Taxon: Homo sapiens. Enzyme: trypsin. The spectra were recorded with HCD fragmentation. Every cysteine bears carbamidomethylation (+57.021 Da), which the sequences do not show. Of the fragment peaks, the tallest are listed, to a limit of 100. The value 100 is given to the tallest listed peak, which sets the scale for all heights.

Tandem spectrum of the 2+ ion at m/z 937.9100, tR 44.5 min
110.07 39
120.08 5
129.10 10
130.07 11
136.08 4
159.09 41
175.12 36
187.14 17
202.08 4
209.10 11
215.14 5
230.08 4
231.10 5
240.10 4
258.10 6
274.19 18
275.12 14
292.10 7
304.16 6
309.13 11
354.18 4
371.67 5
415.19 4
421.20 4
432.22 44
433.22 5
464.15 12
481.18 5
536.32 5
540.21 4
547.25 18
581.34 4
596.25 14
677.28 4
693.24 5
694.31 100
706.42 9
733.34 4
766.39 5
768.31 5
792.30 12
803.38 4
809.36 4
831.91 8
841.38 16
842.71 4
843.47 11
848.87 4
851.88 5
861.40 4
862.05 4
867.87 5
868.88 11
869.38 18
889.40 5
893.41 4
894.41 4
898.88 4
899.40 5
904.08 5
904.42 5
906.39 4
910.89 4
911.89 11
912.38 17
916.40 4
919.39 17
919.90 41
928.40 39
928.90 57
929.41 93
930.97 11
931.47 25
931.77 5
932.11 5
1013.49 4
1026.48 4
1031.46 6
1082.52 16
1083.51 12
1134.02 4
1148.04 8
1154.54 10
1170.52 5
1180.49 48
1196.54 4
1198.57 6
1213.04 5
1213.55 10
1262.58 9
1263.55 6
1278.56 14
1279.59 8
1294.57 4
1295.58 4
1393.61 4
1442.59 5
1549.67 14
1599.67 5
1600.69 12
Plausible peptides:
* HHGDVMDLQ[+0.9840]FFDQER (98%)
Formula: C81H115N23O27S; Theoretical neutral mass: 1873.8053 Da; Error: +0.1 ppm; Share of listed intensity explained: 40%; Backbone bonds with an ion: 10 of 14; From protein: Nucleoporin Nup43 (NUP43, Q8NFH3); Order taken from the database: G3-M6, L8-Q9
Assignments:
ion	m/z
immonium H	110.07
immonium F	120.08
y1+	175.12
b2+	275.12
y2+	304.16
y3-NH3+	415.19
y3+	432.22
y4+	547.25
b6+	677.28
y5+	694.31
b7+	792.30
y6+	841.38
y14++	869.38
prec-H2O++	928.90
prec-NH3++	929.41
y8+	1083.51
y13+	1600.69